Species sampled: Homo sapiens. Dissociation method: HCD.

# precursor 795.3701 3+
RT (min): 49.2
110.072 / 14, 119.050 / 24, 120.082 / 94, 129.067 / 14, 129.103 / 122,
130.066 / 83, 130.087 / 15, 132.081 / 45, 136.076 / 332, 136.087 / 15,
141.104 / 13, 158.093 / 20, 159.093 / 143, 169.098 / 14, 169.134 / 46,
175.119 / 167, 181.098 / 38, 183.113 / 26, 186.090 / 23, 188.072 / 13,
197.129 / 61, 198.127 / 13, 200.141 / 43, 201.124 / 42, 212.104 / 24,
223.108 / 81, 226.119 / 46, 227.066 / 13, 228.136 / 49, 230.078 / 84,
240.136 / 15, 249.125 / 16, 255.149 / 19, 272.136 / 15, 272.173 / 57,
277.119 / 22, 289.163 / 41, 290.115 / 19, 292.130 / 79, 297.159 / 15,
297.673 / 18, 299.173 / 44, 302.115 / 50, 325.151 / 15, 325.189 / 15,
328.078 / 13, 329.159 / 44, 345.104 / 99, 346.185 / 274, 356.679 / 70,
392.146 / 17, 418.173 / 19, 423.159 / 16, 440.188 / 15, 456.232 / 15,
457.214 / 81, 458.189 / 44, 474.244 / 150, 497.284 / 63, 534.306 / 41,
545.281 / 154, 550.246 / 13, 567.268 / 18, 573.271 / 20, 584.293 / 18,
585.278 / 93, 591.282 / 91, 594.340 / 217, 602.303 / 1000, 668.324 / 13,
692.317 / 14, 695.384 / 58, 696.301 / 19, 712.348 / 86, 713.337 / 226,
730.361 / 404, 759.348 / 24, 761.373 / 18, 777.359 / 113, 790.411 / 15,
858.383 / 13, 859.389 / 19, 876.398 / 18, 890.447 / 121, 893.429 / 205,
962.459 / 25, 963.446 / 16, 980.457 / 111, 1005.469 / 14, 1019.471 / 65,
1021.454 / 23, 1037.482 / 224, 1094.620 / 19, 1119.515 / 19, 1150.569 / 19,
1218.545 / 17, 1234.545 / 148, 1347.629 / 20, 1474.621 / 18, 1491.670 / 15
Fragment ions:
mz,ion
175.119,y1
289.163,y2
346.185,y3
474.244,y4
545.281,y5
602.303,y6
730.361,y7
893.429,y8
980.457,y9
1037.482,y10
1150.569,y11
200.141,b2
591.282,b5
777.359,b6
890.447,b7
1119.515,b9
1234.545,b10
1347.629,b11
1491.670,b13
158.093,y1-NH3
272.136,y2-NH3
329.159,y3-NH3
456.232,y4-H2O
457.214,y4-NH3
585.278,y6-NH3
713.337,y7-NH3
876.398,y8-NH3
1019.471,y10-H2O
567.268,y11-NH3^2+
183.113,b2-NH3
573.271,b5-H2O
759.348,b6-H2O
129.067,internal GA
186.090,internal QG
228.136,internal LN
230.078,internal ND
249.125,internal FE-CO
277.119,internal FE
292.130,internal YQ
302.115,internal DW
345.104,internal NDD
392.146,internal FED
458.189,internal LNDD
120.082,F immonium
136.076,Y immonium
159.093,W immonium
Peptide: KAFEDWLNDDLGSYQGAQGNR (0.99)
Modified residues: none; Chemical formula: C103H150N30O36; Theoretical neutral mass: 2383.0829 Da; Error: +2.3 ppm; Bond coverage: 16 of 20; Organism: Homo sapiens; Measured neutral mass: 2383.088 Da; Stretches of unproven order: K1-A2, F3-D5, N8-D9